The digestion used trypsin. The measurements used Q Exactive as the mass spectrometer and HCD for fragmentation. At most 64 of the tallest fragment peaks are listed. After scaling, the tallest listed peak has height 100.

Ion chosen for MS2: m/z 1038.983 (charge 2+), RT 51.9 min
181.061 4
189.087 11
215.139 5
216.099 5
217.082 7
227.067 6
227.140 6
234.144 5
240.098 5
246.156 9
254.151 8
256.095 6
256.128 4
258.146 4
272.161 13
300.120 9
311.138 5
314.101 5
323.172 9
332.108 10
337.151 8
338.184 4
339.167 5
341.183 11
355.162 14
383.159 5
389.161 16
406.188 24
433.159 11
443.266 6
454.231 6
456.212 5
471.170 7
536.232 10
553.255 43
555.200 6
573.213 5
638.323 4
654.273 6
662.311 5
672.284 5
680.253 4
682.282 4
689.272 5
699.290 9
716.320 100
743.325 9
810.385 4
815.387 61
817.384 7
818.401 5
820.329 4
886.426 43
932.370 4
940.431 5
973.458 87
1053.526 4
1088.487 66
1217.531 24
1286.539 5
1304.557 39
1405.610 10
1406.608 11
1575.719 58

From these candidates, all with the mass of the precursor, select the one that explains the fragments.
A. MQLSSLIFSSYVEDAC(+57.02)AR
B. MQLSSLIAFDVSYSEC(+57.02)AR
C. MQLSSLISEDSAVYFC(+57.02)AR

MQLSSLISEDSAVYFC(+57.02)AR, listed as C.

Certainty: 90%
Peak assignments: y(2) = 246.156, y(3) = 406.188, y(4) = 553.255, y(5) = 716.320, y(6) = 815.387, y(7) = 886.426, y(8) = 973.458, y(9) = 1088.487, y(10) = 1217.531, y(11) = 1304.557, y(3)-NH3 = 389.161, y(4)-NH3 = 536.232, y(5)-NH3 = 699.290, y(11)-H2O = 1286.539, int SE-CO = 189.087, int SE = 217.082, int SAV = 258.146, int YF = 311.138, int SED-H2O = 314.101, int SED = 332.108, int YFC(+57.02) = 471.170